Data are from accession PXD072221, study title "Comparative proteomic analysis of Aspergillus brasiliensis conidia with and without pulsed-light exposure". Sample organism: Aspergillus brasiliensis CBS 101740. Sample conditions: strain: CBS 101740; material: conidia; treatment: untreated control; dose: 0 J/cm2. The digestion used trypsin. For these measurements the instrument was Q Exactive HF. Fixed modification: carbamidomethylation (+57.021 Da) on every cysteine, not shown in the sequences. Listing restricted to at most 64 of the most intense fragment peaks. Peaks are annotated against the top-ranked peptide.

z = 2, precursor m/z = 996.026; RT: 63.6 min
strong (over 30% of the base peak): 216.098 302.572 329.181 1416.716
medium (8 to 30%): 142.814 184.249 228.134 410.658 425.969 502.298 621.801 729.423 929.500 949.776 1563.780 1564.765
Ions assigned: b2 = 216.098, int(VQ) = 228.134, b3 = 329.181, y5 = 502.298, y7 = 729.423, y14 = 1416.716, y15 = 1563.780
Sequence: SQLVFGTEAETVQVAVGQK
Certainty: fairly confident
Modifications: none | Intensity explained: 64% | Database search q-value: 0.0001 | Protein match: NTF2 domain-containing protein (ASPBRDRAFT_130826, A0A1L9UCL0) | Observed mass: 1990.037 Da